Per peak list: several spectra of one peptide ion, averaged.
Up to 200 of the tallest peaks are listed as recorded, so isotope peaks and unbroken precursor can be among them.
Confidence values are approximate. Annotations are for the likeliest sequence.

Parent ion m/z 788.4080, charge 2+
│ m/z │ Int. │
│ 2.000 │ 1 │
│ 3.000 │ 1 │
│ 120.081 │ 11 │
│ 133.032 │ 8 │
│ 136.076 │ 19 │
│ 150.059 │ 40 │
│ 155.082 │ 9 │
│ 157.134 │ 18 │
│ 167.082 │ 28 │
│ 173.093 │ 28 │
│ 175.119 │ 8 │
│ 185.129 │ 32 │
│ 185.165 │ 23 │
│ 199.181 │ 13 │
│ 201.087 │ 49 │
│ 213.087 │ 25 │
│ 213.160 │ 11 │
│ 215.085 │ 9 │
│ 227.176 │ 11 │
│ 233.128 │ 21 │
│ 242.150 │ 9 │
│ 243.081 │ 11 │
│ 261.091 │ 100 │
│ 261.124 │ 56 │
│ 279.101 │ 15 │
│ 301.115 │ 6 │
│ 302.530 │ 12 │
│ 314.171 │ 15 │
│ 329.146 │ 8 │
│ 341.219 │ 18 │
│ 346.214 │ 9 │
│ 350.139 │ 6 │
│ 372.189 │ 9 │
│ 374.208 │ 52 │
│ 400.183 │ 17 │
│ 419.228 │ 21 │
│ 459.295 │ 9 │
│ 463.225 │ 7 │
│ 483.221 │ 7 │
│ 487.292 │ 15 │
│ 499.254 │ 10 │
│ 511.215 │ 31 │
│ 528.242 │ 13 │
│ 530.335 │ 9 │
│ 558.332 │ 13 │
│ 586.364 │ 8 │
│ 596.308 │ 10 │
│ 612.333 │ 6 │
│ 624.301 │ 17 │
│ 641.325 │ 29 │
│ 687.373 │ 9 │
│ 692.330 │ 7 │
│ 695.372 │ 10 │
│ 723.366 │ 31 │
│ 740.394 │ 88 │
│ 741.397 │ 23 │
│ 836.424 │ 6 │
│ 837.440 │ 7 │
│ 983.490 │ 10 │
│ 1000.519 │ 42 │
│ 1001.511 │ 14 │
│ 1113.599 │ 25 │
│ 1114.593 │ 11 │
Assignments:
| m/z | ion |
|---|---|
| 136.076 | imm Y |
| 150.059 | y1 |
| 157.134 | int. LA-CO |
| 173.093 | int. AE-CO |
| 185.129 | int. LA |
| 185.165 | a2 |
| 199.181 | int. IL-CO |
| 201.087 | int. AE |
| 213.160 | b2 |
| 227.176 | int. IL |
| 233.128 | int. PY-CO |
| 242.150 | int. LQ |
| 261.091 | y2-H2O |
| 261.124 | int. PY |
| 279.101 | y2 |
| 301.115 | int. ADN |
| 314.171 | int. LAE |
| 329.146 | int. DNV |
| 341.219 | b3 |
| 350.139 | y3 |
| 374.208 | int. PYI |
| 400.183 | int. ADNV |
| 463.225 | y4 |
| 487.292 | int. PYIL |
| 558.332 | int. PYILA |
| 624.301 | b6-NH3 |
| 641.325 | b6 |
| 687.373 | int. PYILAE |
| 723.366 | b7-NH3 |
| 740.394 | b7 |
| 741.397 | b7 13C |
| 836.424 | y7 |
| 837.440 | b8 |
| 983.490 | b9-NH3 |
| 1000.519 | b9 |
| 1001.511 | b9 13C |
| 1113.599 | b10 |
| 1114.593 | b10 13C |
Assignment: VLQADNVPYILAEM
Chance of being right: 99%
Modified residues: none; Calculated monoisotopic mass: 1574.8014 Da; Backbone bonds with an ion: 10 of 13; Protein: Glutaminase 1 (glsA1, P77454); Position in protein: 225-238; Species: Escherichia coli; Order not shown by the fragments: V1-L2, A4-N6

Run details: The specimen is from Escherichia coli. The fragmentation method was HCD.